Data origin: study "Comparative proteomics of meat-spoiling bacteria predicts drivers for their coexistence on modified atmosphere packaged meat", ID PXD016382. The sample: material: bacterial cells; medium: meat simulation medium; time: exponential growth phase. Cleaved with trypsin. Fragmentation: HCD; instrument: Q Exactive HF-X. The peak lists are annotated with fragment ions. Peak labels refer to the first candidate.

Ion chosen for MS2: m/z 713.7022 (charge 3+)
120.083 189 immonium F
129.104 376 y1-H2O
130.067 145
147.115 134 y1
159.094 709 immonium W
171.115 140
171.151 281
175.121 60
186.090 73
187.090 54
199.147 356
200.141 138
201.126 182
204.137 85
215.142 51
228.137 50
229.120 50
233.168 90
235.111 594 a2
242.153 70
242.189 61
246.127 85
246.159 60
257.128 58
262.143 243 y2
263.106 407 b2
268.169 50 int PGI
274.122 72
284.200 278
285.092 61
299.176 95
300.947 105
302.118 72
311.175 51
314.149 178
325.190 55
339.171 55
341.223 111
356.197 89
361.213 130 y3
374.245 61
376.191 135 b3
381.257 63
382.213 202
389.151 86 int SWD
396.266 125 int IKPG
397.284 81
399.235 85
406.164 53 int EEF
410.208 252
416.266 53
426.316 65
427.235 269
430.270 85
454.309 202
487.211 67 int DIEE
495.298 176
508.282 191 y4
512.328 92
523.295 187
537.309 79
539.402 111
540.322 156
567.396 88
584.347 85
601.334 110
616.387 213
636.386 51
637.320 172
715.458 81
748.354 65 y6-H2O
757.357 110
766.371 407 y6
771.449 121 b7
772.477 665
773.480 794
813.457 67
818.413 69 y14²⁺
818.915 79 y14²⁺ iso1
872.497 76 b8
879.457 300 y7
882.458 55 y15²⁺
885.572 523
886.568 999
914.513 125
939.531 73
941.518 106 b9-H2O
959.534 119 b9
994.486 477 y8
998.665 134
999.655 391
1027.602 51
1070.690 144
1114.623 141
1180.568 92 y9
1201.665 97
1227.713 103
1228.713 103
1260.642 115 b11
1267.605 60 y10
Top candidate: DFIKPGITSWDIEEFVDK
Assignment confidence: confident, 99%
Modifications: none | Formula: C100H147N21O31 | Calculated monoisotopic mass: 2138.0572 Da | Mass error: +12.9 ppm | Explained intensity: 34% | Bond coverage: 13 of 17 | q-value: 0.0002 | Taxon: Carnobacterium maltaromaticum | Precursor neutral mass: 2138.085 Da | Order not shown by the fragments: D1-F2, P5-I7
Probable co-eluting peptide: LGANAILGVSIAVAR (2+), giving 171.115: b2; 175.121: y1; 242.153: b3; 246.159: y2; 356.197: b4; 416.266: y4; 427.235: b5; 540.322: b6; 616.387: y6; 715.458: y7; 772.477: y8